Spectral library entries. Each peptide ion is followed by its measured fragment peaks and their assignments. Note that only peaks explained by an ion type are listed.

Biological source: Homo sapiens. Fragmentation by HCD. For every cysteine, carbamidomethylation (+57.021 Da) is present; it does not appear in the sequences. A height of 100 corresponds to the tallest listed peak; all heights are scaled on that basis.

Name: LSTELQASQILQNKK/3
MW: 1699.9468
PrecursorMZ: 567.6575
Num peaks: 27
101.071 22 imm Q
102.055 14 imm E
129.102 37 y1-H2O
147.113 24 y1
173.129 100 a2
201.124 69 b2
284.161 20 b3-H2O
300.120 19 int(STE-H2O)
318.132 25 int(STE)
389.252 17 y3
431.213 15 b4
515.309 16 y9^2+
517.310 31 y4
570.333 19 y10-H2O^2+
570.827 24 y10-NH3^2+
579.338 30 y10^2+
630.396 47 y5
635.879 51 y11^2+
700.405 28 y12^2+
743.483 29 y6
750.924 47 y13^2+
794.442 45 y14^2+
794.942 53 y14^2+ isotope
871.545 15 y7
958.575 41 y8
1029.605 51 y9
1157.669 26 y10
How sure: very strong, 99%

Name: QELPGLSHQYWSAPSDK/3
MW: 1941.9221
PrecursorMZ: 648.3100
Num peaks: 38
110.071 21 imm H
129.102 24 y1-H2O
130.086 17 y1-NH3
136.075 26 imm Y
147.112 23 y1
155.081 11 int(PG)
159.091 18 imm W
225.097 12 int(SH)
230.113 17 a2
240.097 42 b2-H2O
241.080 19 b2-NH3
258.107 23 b2
262.139 15 y2
282.107 8 int(PSD-H2O)
300.118 22 int(PSD)
349.170 10 y3
353.183 29 b3-H2O
354.162 8 b3-NH3
371.194 16 b3
422.718 7 b8-H2O^2+
428.212 23 y4-H2O
446.222 100 y4
486.745 29 b9-H2O^2+
492.255 13 int(PGLSH)
517.264 17 y5
524.920 15 y14^3+
568.275 12 b10-H2O^2+
604.291 39 y6
642.307 17 precursor-H2O^3+
707.364 12 b7-H2O
738.344 20 y13^2+
777.866 9 y14-H2O^2+
778.361 14 y14-NH3^2+
786.870 48 y14^2+
790.366 31 y7
953.431 28 y8
1064.470 11 y9-NH3
1081.491 11 y9
How sure: very strong, 99%

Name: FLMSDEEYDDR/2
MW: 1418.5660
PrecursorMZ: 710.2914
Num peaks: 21
102.055 5 imm E
104.053 14 imm M
120.081 94 imm F
136.076 11 imm Y
158.092 19 y1-NH3
175.119 27 y1
191.085 5 int(MS-CO)
203.066 2 int(SD)
219.079 5 int(MS)
233.164 100 a2
241.080 2 int(EE-H2O)
259.092 2 int(EE)
261.159 50 b2
290.145 29 y2
405.171 7 y3
568.235 10 y4
697.275 11 y5
826.319 16 y6
941.337 19 y7
1028.378 48 y8
1159.421 62 y9
How sure: very strong, 99%

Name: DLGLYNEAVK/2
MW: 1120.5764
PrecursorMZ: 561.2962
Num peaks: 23
129.102 5 y1-H2O
130.086 4 y1-NH3
136.076 6 imm Y
143.118 7 int(LG-CO)
147.113 6 y1
171.113 2 int(LG)
201.123 100 a2
229.118 30 b2
244.092 4 int(NE)
246.181 4 y2
268.129 1 b3-H2O
278.113 5 int(YN)
286.140 28 b3
297.119 2 int(NEA-H2O)
315.129 5 int(NEA)
317.218 6 y3
407.156 3 int(YNE)
414.198 3 int(NEAV)
446.260 3 y4
478.192 5 int(YNEA)
543.275 2 y5-NH3
723.367 31 y6
836.449 5 y7
How sure: very strong, 99%